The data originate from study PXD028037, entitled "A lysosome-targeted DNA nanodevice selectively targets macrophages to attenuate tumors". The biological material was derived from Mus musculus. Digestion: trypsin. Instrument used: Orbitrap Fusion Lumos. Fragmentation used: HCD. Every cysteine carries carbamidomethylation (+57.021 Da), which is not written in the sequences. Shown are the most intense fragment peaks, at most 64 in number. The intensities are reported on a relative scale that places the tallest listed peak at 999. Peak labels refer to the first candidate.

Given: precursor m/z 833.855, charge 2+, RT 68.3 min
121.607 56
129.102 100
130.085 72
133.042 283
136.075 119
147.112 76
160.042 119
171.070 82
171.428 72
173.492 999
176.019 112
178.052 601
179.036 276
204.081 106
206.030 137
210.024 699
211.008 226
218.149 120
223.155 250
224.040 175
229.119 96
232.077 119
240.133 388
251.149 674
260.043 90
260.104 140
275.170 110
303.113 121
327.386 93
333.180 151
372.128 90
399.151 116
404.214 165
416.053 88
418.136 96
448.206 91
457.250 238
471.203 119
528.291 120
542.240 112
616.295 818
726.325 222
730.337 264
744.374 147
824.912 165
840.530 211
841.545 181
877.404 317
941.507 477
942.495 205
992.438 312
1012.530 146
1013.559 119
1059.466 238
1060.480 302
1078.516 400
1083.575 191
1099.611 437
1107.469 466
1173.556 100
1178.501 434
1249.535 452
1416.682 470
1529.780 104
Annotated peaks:
* 147.112 = y1
* 218.149 = y2
* 333.180 = y3
* 404.214 = y4
* 616.295 = y6
* 730.337 = y7
* 877.404 = y8
* 992.438 = y9
* 1107.469 = y10
* 1178.501 = y11
* 1249.535 = y12
* 129.102 = y1-18
* 130.085 = y1-17
* 240.133 = b3-18
* 471.203 = b5-18
* 542.240 = b6-18
* 303.113 = internal CAA
* 399.151 = internal PDAD
* 133.042 = immonium C(cam)
Rank 1: GTVCAAN[Deamidated]DFNPDADAK - firm
Mods: deamidation on N7
Molecular formula: C68H103N19O28S
Monoisotopic mass: 1665.6941 Da
Matched intensity: 32%
Observed mass: 1665.695 Da
Stretches of unproven order: G1-C4, P11-D12